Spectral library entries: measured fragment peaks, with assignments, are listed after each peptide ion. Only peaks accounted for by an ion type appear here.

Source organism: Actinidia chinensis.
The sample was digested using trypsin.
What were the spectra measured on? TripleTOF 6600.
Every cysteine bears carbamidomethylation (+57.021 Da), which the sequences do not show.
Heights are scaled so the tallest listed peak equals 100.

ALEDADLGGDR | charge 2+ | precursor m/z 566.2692
157.133:56 = a2,
175.120:12 = y1,
185.128:16 = b2,
347.168:8 = y3,
404.190:52 = y4,
429.196:12 = b4,
517.273:28 = y5,
615.263:16 = b6,
632.301:20 = y6,
703.341:20 = y7,
818.366:68 = y8,
947.408:100 = y9
ID confidence: 99%

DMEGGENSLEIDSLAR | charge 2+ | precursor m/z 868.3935
175.121:6 = y1,
219.080:34 = a2,
246.157:23 = y2,
247.076:52 = b2,
261.091:9 = int(ME),
359.235:9 = y3,
376.118:31 = b3,
446.273:32 = y4,
490.157:9 = b5,
561.302:74 = y5,
601.199:9 = b6-H2O,
619.202:23 = b6,
674.386:57 = y6,
680.850:9 = y13 2+,
733.239:23 = b7,
736.853:9 = y14-NH3 2+,
745.360:23 = y14 2+,
802.273:14 = b8-H2O,
803.427:91 = y7,
859.877:17 = p-NH3 2+,
915.352:12 = b9-H2O,
916.513:63 = y8,
1003.542:64 = y9,
1062.407:11 = b10,
1099.579:11 = y10-H2O,
1100.550:9 = y10-NH3,
1117.589:94 = y10,
1228.599:9 = y11-H2O,
1246.621:49 = y11,
1290.509:9 = b12,
1303.660:29 = y12,
1343.646:9 = y13-NH3,
1360.670:100 = y13,
1472.616:9 = b14-H2O,
1489.708:29 = y14
ID confidence: 99%

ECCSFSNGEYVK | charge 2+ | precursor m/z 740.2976
147.113:13 = y1,
246.181:10 = y2,
272.069:17 = b2-H2O,
290.083:13 = b2,
301.114:7 = int(NGE),
409.248:13 = y3,
422.114:7 = a3,
432.099:10 = b3-H2O,
519.133:17 = b4-H2O,
595.311:23 = y5,
666.208:10 = b5-H2O,
709.353:17 = y6,
778.373:7 = y7-H2O,
796.388:100 = y7,
943.448:27 = y8,
1013.469:7 = y9-NH3,
1030.483:53 = y9,
1173.488:7 = y10-NH3,
1190.519:55 = y10,
1216.409:7 = b10-H2O,
1315.470:3 = b11-H2O,
1333.500:7 = b11
ID confidence: 99%

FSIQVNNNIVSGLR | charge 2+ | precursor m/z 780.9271
120.082:21 = imm. F,
201.121:11 = int(SI),
213.158:11 = int(IV),
235.107:11 = b2,
330.177:25 = b3-H2O,
432.257:25 = y4,
476.248:18 = b4,
531.327:32 = y5,
575.309:14 = b5,
772.413:14 = p-NH3 2+,
872.488:25 = y8,
986.537:100 = y9,
1085.602:82 = y10,
1213.672:39 = y11,
1255.639:7 = b12-H2O
ID confidence: 99%